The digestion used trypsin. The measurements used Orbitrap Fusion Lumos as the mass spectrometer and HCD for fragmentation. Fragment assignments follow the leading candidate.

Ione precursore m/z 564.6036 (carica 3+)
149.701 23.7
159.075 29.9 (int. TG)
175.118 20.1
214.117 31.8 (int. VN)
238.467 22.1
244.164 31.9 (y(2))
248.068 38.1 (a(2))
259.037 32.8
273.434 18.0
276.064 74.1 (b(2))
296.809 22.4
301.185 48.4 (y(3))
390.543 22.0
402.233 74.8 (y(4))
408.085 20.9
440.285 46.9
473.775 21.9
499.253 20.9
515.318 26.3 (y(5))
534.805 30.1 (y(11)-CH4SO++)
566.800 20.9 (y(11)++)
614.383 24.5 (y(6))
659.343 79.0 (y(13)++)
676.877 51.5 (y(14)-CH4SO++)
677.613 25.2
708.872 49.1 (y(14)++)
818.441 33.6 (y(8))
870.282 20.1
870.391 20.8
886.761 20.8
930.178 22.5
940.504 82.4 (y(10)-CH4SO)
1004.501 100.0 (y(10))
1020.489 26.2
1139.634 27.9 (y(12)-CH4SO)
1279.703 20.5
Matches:
1) DC[Carbamidomethyl]VNAKGEGM[Oxidation]VLTGPK (prob. 99%)
PTMs: carbamidomethylation on C2 and oxidation on M10; Molecular formula: C69H118N20O25S2; Monoisotopic mass: 1690.8018 Da; Precursor error: -7.6 ppm; Explained intensity: 67%; Bond coverage: 10 of 15; Measured neutral mass: 1690.789 Da; Order not shown by the fragments: D1-C2, N4-A5, G7-E8, G9-M10, P15-K16